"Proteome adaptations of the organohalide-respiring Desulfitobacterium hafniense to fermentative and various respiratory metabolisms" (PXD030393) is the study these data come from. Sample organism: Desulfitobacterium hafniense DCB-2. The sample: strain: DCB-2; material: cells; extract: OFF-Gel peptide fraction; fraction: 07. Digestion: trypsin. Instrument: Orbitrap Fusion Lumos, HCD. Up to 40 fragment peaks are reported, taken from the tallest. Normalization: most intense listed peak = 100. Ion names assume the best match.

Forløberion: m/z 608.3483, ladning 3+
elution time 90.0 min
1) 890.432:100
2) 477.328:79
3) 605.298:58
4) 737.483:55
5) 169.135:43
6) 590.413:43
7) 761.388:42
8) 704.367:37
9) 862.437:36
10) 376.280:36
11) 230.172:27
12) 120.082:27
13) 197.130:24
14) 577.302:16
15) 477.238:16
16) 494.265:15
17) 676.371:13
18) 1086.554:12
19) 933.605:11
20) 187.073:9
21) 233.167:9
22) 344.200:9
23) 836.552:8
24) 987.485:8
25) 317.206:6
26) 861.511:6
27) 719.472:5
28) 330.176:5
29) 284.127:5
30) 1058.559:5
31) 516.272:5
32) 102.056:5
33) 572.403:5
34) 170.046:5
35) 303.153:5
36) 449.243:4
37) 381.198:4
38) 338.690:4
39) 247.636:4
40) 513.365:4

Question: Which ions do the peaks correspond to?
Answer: y1 +K[TMT6plex] = 376.280, y2 +T = 477.328, y3 +L = 590.413, y4 +F = 737.483, y5 +V = 836.552, y6 +P = 933.605, b1 +[TMT6plex]-S = 317.206, b2 +C[Carbamidomethyl] = 477.238, b3 +Q = 605.298, b4 +V = 704.367, b5 +G = 761.388, b6 +E = 890.432, b7 +P = 987.485, b8 +V = 1086.554, y3-H2O = 572.403, y4-H2O = 719.472, a2 = 449.243, a3 = 577.302, a4 = 676.371, a6 = 862.437, a8 = 1058.559, internal PV-CO = 169.135, internal GE = 187.073, internal PV = 197.130, internal GEP = 284.127, internal PVF = 344.200, imm. E = 102.056, imm. F = 120.082, intact tag = 230.172

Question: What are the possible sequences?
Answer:
1) [TMT6plex]-SC[Carbamidomethyl]QVGEPVFLTK[TMT6plex] | 0.99

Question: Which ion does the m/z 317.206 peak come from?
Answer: At m/z 317.206: b1, corresponding to the first residue (S), charge 1+.

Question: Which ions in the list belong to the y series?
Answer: y1, y2, y3, y4, y5 and y6.

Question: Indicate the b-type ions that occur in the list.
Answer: b1, b2, b3, b4, b5, b6, b7 and b8.